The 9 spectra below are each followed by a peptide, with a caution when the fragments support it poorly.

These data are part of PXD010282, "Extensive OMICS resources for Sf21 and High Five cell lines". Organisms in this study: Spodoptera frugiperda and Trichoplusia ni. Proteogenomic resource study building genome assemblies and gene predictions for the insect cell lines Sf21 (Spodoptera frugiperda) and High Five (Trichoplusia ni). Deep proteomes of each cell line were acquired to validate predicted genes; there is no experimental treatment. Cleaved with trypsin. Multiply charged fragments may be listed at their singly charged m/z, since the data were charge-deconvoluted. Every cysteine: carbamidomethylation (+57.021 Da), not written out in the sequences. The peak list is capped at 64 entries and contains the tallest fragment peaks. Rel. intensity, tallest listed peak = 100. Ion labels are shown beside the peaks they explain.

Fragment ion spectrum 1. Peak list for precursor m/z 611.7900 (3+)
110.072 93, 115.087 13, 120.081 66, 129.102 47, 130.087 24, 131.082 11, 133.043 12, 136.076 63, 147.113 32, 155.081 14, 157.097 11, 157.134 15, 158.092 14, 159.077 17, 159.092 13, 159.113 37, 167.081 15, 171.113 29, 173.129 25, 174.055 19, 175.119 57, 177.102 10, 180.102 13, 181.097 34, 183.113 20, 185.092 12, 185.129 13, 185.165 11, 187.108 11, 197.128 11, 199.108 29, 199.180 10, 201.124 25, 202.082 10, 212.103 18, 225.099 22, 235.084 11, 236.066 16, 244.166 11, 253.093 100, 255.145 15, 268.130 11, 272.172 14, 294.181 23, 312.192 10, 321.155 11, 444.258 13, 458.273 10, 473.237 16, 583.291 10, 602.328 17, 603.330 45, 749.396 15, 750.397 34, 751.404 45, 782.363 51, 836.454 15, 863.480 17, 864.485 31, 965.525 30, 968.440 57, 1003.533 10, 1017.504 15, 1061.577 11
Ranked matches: unidentified

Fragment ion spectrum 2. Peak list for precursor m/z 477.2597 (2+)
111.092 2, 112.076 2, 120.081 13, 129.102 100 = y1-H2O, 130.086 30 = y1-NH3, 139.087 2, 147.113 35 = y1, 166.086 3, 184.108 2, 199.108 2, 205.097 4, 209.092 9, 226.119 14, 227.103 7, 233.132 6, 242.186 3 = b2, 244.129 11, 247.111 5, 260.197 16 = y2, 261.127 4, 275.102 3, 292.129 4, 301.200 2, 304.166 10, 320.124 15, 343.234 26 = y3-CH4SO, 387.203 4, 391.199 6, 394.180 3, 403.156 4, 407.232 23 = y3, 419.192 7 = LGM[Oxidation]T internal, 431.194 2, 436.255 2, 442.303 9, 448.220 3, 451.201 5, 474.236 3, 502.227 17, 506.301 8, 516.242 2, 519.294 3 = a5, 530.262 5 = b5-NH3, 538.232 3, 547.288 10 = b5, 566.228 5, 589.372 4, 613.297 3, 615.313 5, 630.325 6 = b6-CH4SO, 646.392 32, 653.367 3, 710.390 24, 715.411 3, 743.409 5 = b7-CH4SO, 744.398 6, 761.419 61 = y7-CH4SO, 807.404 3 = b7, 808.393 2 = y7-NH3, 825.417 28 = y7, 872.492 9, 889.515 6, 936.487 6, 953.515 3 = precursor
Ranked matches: {"KLGM[Oxidation]TM[Oxidation]LK": 0.45}

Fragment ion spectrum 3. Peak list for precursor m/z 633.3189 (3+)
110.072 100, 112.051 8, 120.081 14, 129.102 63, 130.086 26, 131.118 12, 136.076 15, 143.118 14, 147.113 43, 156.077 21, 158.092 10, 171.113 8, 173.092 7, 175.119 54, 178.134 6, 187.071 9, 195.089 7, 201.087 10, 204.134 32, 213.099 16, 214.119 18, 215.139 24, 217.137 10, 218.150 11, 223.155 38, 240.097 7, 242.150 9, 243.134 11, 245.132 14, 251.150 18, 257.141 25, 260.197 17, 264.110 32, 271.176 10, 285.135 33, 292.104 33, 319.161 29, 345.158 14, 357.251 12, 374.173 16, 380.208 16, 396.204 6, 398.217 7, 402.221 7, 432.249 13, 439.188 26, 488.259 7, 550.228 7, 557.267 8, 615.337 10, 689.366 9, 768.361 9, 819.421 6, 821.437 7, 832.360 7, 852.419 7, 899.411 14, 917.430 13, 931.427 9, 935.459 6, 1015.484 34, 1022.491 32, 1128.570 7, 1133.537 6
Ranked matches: not identified

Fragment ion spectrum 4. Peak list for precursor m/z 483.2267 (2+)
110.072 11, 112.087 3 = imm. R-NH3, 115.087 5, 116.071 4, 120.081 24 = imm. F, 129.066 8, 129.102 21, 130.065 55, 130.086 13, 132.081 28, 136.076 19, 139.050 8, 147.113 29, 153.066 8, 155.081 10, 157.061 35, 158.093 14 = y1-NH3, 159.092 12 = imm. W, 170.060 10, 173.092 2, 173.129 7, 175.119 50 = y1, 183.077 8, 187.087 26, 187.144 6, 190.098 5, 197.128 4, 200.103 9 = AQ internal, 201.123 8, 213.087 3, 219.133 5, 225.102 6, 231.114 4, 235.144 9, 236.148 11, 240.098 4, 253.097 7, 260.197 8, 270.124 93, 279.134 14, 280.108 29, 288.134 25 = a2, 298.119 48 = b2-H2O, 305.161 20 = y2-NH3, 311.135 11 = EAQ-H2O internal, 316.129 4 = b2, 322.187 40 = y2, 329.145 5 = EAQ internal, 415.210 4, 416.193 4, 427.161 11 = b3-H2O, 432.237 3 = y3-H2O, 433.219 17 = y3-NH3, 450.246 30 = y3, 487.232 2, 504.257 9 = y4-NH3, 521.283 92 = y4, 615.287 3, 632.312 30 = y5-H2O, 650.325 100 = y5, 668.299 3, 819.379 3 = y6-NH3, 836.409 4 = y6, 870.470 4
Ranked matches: {"EWEAQFR": 0.99}
Intensity explained: 51% | Bond coverage: 6 of 6 | Residues the ladder does not order: none

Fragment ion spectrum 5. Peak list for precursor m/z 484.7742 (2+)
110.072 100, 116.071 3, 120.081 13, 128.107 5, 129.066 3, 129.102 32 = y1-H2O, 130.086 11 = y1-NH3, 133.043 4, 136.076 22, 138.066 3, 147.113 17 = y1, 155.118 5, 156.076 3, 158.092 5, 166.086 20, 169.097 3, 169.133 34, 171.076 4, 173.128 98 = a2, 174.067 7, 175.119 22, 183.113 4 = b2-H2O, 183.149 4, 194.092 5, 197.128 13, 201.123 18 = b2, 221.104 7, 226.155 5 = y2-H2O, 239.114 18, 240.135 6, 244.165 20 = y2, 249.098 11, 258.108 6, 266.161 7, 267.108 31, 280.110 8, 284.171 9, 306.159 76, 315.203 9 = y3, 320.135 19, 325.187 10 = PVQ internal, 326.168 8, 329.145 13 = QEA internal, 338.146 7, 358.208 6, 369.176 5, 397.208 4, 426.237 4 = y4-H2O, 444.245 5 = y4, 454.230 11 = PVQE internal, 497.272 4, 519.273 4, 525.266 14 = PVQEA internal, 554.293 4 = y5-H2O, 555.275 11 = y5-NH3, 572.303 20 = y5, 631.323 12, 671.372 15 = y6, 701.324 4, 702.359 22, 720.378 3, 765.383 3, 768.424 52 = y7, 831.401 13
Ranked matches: {"TVPVQEAPK": 0.99}
Intensity explained: 39% | Bond coverage: 7 of 8 | Residues the ladder does not order: T1-V2

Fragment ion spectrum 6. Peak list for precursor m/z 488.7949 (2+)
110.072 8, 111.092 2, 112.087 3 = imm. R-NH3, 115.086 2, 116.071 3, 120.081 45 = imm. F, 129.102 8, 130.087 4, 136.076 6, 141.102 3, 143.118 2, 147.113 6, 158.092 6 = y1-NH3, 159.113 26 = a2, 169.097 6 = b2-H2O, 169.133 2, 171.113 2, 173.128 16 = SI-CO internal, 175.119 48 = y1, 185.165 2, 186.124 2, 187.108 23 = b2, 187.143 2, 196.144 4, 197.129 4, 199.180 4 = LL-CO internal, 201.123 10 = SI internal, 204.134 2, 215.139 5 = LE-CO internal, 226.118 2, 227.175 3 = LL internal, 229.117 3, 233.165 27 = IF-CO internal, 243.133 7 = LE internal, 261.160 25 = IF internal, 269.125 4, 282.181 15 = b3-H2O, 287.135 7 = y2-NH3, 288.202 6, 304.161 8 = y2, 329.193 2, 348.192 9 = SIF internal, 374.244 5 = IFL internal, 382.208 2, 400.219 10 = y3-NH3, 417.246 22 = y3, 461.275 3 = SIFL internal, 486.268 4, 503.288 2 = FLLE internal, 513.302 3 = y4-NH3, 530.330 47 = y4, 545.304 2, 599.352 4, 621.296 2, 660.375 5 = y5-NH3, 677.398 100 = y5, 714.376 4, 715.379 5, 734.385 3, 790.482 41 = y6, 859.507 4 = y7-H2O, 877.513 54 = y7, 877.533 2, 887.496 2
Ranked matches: {"VSIFLLER": 0.99}
Intensity explained: 84% | Bond coverage: 7 of 7 | Residues the ladder does not order: none

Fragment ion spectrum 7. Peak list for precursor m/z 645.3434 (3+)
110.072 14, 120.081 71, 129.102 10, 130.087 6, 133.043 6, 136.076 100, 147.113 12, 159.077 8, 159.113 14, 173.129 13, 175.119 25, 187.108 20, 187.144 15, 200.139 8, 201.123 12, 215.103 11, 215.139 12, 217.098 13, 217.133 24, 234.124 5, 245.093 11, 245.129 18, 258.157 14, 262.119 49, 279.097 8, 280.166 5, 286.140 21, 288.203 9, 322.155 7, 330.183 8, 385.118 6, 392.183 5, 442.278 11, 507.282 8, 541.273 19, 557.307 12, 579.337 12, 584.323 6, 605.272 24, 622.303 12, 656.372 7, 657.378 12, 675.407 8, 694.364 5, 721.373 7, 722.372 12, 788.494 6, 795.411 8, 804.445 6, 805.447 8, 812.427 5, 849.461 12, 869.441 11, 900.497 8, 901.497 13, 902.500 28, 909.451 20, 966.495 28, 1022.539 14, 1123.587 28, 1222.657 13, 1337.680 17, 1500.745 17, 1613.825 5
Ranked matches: no reliable match

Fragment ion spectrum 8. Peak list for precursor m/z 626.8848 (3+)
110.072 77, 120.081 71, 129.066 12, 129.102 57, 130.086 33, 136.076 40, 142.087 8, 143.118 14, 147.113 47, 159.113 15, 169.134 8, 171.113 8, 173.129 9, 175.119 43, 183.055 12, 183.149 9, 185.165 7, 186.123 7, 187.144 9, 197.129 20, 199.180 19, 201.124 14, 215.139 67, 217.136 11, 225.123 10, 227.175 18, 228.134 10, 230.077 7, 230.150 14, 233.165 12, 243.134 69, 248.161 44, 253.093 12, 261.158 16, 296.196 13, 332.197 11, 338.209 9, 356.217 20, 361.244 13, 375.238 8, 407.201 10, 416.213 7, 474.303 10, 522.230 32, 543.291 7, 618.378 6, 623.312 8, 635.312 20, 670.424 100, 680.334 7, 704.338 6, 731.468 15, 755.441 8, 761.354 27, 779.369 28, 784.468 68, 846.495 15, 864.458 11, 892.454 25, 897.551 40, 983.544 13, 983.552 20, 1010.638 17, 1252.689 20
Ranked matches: no reliable match

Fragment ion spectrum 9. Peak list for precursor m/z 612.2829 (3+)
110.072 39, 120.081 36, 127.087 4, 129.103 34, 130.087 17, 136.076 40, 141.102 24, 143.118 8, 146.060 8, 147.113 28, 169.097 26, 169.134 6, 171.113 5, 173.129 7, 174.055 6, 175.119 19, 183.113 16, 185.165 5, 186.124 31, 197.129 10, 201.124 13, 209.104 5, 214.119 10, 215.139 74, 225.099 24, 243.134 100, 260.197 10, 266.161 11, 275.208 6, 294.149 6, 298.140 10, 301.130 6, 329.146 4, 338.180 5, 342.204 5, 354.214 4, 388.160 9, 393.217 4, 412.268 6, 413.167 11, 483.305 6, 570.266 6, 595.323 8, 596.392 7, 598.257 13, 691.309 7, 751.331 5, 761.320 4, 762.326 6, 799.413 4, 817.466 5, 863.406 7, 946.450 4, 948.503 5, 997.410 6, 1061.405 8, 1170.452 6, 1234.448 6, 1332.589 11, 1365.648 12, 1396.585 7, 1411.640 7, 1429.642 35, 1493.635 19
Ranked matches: unassigned